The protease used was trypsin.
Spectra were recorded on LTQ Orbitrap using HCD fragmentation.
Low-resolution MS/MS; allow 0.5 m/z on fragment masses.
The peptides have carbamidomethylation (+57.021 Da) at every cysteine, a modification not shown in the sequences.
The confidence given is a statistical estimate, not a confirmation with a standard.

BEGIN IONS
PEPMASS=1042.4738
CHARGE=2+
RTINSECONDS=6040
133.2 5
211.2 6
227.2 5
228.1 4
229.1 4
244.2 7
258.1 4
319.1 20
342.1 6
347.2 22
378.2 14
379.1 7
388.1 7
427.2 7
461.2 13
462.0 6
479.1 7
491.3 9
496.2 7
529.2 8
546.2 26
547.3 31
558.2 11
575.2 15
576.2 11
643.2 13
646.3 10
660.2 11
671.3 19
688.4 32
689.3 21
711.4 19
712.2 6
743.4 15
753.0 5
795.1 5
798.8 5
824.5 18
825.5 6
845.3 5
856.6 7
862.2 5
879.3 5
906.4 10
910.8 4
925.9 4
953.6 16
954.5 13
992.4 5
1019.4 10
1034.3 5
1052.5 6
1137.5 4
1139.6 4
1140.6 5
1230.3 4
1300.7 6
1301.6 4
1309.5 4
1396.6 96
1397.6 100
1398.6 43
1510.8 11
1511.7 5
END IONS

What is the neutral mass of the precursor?
The m/z less the proton mass (1.00728), all multiplied by 2, is 2082.933 Da.

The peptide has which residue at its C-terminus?
Lysine (K).

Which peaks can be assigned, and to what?
y3 378.2
y4 491.3
y6 711.4
y7 824.5
y8 953.6
y9 1052.5
y10 1139.6
y12 1396.6
b2 347.2
b3 461.2
b4 575.2
b5 688.4
b4-NH3 558.2
b5-NH3 671.3
a1 133.2
a2 319.1
a4 547.3
a5 660.2
y6 13C 712.2
y7 13C 825.5
y12 13C 1397.6

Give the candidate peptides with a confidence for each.
CWNNLPCSVELGYICAK
Assignment confidence: firm, 99%